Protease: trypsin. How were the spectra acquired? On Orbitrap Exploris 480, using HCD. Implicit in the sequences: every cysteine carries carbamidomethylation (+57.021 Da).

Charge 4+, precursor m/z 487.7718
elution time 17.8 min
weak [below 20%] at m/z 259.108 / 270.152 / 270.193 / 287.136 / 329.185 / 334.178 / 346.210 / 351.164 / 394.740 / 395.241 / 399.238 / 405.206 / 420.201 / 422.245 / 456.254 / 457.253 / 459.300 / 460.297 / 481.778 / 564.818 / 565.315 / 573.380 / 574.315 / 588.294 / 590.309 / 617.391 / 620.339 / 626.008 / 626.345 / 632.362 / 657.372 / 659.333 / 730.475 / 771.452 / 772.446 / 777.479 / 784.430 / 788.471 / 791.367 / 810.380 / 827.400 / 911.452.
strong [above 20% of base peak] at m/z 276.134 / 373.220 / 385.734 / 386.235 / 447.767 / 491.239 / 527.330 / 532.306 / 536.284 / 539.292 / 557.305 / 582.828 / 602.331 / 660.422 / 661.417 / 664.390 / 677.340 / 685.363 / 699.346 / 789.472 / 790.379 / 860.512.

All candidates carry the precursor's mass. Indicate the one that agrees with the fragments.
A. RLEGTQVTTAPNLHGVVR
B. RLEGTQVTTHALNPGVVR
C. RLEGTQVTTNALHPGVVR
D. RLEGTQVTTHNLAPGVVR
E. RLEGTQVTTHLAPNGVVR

The answer is RLEGTQVTTNALHPGVVR, option C.

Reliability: 99%
Peak labels: {"b5-H2O++": 270.152, "b2": 270.193, "internal-GTQ": 287.136, "internal-TQV": 329.185, "b6-H2O++": 334.178, "b3": 399.238, "b4": 456.254, "y9++": 481.778, "y5": 527.330, "y10++": 532.306, "b5-H2O": 539.292, "b5": 557.305, "y11-NH3++": 574.315, "y11++": 582.828, "y12++": 632.362, "a6": 657.372, "y6": 664.390, "b6": 685.363, "y7": 777.479, "b7": 784.430}
Probable co-eluting peptide: FQYYPTR (2+, m/z 487.74): b2 276.134, y3 373.220, y4 536.284, y5 699.346, y6 827.400